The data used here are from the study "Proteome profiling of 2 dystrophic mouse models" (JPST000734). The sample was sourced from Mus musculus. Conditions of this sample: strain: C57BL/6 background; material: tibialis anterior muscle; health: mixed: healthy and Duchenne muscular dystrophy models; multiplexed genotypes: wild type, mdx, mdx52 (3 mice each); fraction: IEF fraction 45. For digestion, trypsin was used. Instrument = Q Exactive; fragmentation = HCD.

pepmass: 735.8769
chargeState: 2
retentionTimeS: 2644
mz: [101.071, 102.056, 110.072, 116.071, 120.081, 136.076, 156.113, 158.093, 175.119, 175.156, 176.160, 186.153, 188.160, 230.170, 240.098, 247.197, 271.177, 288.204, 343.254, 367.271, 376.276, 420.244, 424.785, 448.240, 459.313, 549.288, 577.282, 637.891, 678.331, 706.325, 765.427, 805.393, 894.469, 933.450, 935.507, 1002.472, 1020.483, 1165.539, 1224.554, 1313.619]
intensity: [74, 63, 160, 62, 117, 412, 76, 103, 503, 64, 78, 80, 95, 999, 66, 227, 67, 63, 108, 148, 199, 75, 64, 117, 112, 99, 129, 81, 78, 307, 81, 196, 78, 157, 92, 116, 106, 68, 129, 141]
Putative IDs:
1. (tmt)-W(diox)EEVQSYIR [probable]
Modifications: a TMT 6/10/11-plex tag on the N-terminus and dioxidation on W1
Formula: C63[13C]4H100N15[15N]O21
Calculated monoisotopic mass: 1469.7353 Da
Mass error: +2.6 ppm
Matched intensity: 65%
Bond coverage: 8 of 8
From protein: Kinectin (Ktn1, Q61595)
Residues: 500-508
Protein's organism: Mus musculus
Neutral mass: 1469.739 Da
Residues whose order the peaks leave open: none
Peak assignments: 230.170 tag ion | 175.119 y1 | 136.076 imm(Y) | 706.325 b3 | 805.393 b4 | 933.450 b5 | 577.282 b2 | 448.240 b1 | 1002.472 b6-H2O | 1020.483 b6 | 158.093 y1-NH3 | 549.288 a2 | 765.427 y6 | 894.469 y7 | 678.331 a3 | 420.244 a1 | 101.071 imm(Q) | 1165.539 b7-H2O | 271.177 y2-NH3 | 102.056 imm(E) | 288.204 y2